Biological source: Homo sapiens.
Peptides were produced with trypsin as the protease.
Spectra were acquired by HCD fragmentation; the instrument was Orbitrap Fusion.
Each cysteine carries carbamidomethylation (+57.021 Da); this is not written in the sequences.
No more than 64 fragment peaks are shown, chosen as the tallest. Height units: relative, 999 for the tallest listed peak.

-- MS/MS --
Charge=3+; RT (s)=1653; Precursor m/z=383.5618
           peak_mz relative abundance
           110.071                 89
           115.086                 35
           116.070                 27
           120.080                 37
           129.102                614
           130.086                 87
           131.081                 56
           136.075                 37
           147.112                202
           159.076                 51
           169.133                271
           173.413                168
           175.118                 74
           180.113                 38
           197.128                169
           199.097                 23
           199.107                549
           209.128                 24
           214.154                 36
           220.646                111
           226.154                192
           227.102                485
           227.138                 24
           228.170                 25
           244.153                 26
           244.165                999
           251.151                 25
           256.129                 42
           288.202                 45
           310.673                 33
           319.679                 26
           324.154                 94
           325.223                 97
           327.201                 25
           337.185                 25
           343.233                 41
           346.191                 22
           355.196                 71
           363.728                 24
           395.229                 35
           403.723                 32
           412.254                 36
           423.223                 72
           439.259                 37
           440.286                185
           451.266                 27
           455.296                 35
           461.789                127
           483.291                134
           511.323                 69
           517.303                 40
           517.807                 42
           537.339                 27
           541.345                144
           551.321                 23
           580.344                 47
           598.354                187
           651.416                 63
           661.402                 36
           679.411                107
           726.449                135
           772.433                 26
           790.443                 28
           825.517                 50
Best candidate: PEPVKSAPVPK
Probability: 99%
Modifications: none
Monoisotopic mass: 1147.6601 Da
Precursor mass error: +3.0 ppm
Backbone bonds with an ion: 9 of 10
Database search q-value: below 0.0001
Species: Homo sapiens
Peak identities: {"129.10": "y1-H2O", "130.09": "y1-NH3", "131.08": "internal-SA-CO", "147.11": "y1", "159.08": "internal-SA", "169.13": "internal-PV-CO", "197.13": "internal-PV", "199.11": "a2", "220.65": "y4++", "226.15": "y2-H2O", "227.10": "b2", "227.14": "y2-NH3", "228.17": "internal-VK", "244.17": "y2", "256.13": "internal-SAP", "310.67": "b6-H2O++", "319.68": "b6++", "324.15": "b3", "325.22": "y3-H2O", "343.23": "y3", "346.19": "b7-H2O++", "355.20": "b7++", "363.73": "y7++", "395.23": "a4", "403.72": "b8++", "412.25": "internal-PVKS", "423.22": "b4", "440.29": "y4", "461.79": "y9++", "483.29": "internal-PVKSA", "511.32": "y5", "517.30": "y10-H2O++", "517.81": "y10-H2O++ isotope", "551.32": "b5", "580.34": "y6-H2O", "598.35": "y6", "726.45": "y7", "825.52": "y8"}